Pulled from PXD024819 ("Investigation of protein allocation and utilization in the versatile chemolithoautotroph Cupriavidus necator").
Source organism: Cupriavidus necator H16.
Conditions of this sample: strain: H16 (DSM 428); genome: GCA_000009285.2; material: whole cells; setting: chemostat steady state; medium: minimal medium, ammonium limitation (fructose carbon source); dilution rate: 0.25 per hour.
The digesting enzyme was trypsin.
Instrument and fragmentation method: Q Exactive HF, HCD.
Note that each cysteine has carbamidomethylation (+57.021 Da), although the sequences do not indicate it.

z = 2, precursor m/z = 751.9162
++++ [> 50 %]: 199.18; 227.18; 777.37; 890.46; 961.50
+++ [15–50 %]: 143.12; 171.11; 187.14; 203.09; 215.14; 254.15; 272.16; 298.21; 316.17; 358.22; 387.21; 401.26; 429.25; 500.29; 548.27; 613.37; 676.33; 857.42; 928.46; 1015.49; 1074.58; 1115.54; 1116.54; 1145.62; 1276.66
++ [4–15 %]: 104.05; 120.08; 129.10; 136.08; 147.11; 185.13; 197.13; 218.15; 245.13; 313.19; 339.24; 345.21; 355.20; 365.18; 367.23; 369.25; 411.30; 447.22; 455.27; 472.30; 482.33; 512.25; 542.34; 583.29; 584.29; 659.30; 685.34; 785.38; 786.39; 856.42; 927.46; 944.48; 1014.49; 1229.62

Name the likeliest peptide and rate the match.
ILMALALTQTNDAK, probability 99%

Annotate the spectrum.
y(1) = 147.11; y(2) = 218.15; y(4) = 447.22; y(5) = 548.27; y(6) = 676.33; y(7) = 777.37; y(8) = 890.46; y(9) = 961.50; y(10) = 1074.58; y(11) = 1145.62; y(12) = 1276.66; b(2) = 227.18; b(3) = 358.22; b(4) = 429.25; b(5) = 542.34; b(6) = 613.37; y(1)-H2O = 129.10; y(6)-NH3 = 659.30; a(2) = 199.18; a(4) = 401.26; internal AL = 185.13; internal LT-CO = 187.14; internal LT-H2O = 197.13; internal MA = 203.09; internal LT = 215.14; internal LM = 245.13; internal LAL = 298.21; internal LMA = 316.17; internal ALAL = 369.25; internal MALA = 387.21; Imm-M = 104.05

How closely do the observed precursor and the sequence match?
Expected m/z 751.9160; deviation +0.3 ppm.

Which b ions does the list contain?
b2, b3, b4, b5 and b6.

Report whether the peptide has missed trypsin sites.
No, none.